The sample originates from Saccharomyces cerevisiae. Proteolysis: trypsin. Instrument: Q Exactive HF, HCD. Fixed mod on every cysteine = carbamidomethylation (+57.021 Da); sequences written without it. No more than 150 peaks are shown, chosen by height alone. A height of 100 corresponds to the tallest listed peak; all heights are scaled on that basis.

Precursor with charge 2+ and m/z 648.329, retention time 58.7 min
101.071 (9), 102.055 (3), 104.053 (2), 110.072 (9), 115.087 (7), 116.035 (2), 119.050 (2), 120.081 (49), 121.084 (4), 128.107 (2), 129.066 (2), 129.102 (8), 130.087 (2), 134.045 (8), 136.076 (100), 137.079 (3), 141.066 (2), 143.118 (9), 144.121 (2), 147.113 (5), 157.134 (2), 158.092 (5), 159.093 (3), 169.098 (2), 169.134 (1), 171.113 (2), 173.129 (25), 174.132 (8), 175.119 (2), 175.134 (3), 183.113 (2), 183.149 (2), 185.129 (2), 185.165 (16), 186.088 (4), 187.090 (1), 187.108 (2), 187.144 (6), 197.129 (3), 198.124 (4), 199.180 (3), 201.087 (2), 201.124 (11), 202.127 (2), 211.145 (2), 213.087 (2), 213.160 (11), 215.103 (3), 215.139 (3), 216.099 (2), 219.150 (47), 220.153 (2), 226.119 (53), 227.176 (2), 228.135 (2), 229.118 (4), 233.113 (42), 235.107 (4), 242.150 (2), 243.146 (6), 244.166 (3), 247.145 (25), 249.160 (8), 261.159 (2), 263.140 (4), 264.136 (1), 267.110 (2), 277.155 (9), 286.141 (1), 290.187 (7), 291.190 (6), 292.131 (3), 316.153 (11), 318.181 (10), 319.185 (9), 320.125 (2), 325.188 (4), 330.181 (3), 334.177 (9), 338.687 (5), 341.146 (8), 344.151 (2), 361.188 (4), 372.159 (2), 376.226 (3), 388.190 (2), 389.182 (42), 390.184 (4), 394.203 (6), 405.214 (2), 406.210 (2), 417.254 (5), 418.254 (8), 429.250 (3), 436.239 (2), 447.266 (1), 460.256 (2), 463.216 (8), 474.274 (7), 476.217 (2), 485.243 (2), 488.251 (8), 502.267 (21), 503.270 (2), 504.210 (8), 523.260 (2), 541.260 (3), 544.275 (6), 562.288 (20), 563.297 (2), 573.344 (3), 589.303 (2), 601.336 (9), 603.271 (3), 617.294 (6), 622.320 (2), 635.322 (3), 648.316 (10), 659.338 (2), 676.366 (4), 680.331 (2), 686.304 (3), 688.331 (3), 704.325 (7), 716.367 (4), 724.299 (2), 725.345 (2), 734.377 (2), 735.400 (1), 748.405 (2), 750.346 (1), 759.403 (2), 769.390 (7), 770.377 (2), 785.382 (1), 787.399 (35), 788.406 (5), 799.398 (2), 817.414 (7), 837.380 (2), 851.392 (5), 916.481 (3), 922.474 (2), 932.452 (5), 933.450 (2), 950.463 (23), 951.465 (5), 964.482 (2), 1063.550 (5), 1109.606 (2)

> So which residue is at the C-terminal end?
Aspartate, symbol D.

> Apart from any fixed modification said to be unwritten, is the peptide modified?
Negative.

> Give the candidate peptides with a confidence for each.
VFSLDPQYLVD (confident)

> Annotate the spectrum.
136.076 is immonium Y; 226.119 is int(PQ); 120.081 is immonium F; 219.150 is a2; 389.182 is int(PQY); 233.113 is y2; 787.399 is b7; 247.145 is b2; 173.129 is int(SL-CO); 950.463 is b8; 502.267 is int(PQYL); 562.288 is b5; 185.165 is int(LV-CO); 201.124 is int(SL); 213.160 is int(LV); 316.153 is int(SLD); 601.336 is int(PQYLV); 334.177 is b3; 277.155 is int(YL); 101.071 is immonium Q; 134.045 is y1; 341.146 is int(DPQ); 504.210 is int(DPQY); 174.132 is int(SL-CO) isotope; 249.160 is int(YL-CO); 463.216 is int(FSLD); 769.390 is b7-H2O; 544.275 is b5-H2O; 788.406 is b7 isotope; 932.452 is b8-H2O; 1063.550 is b9; 951.465 is b8 isotope; 235.107 is int(FS); 198.124 is int(PQ-CO); 716.367 is y6-H2O; 229.118 is int(LD); 390.184 is int(PQY) isotope; 121.084 is immonium F isotope; 429.250 is b4-H2O; 215.103 is y2-H2O; 137.079 is immonium Y isotope; 175.134 is int(SL-CO) 2nd isotope; 292.131 is int(QY); 376.226 is int(YLV); 734.377 is y6; 220.153 is a2 isotope; 405.214 is int(QYL); 503.270 is int(PQYL) isotope; 759.403 is a7; 202.127 is int(SL) isotope; 922.474 is a8; 933.450 is b8-H2O isotope; 659.338 is b6; 213.087 is int(DP); 183.113 is int(SL-H2O); 116.035 is y1-H2O; 770.377 is b7-NH3; 447.266 is b4; 264.136 is int(QY-CO)